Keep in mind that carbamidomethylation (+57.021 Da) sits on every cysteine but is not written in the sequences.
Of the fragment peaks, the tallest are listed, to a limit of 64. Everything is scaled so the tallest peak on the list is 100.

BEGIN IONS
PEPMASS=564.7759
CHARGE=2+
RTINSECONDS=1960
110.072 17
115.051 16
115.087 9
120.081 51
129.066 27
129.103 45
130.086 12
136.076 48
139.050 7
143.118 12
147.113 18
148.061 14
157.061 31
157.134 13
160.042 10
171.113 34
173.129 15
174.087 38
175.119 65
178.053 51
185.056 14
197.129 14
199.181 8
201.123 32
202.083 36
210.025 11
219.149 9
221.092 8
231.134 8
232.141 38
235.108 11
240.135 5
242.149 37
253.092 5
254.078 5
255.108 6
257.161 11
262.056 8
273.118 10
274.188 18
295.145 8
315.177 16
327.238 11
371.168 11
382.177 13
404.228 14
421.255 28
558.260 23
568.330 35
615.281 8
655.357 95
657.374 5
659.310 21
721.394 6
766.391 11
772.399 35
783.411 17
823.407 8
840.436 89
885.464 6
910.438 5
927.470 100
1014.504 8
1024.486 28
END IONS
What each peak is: y(1) = 175.119, y(2) = 274.188, y(3) = 421.255, y(4) = 568.330, y(5) = 655.357, y(6) = 783.411, y(7) = 840.436, y(8) = 927.470, y(9) = 1014.504, b(2) = 202.083, y(2)-NH3 = 257.161, y(3)-NH3 = 404.228, y(6)-NH3 = 766.391, y(7)-NH3 = 823.407, y(8)-NH3 = 910.438, b(2)-NH3 = 185.056, a(2) = 174.087, internal SF = 235.108, internal SGQ-H2O = 255.108, internal SGQ = 273.118, internal FF = 295.145, internal SFF = 382.177, imm. F = 120.081
Match: NSSGQSFFVR
Probability: 99%
Mods: none; Chemical formula: C49H73N15O16; Error: +1.1 ppm; Intensity explained: 48%; Bonds covered: 9 of 9; From protein: B-cell receptor CD22 (Cd22, P35329); Protein positions: 745-754; Organism: Mus musculus; Specificity: one end was not made by the enzyme; Order not shown by the fragments: none

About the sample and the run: Taxonomy: Mus musculus. For digestion, trypsin was used. Instrument | Q Exactive HF.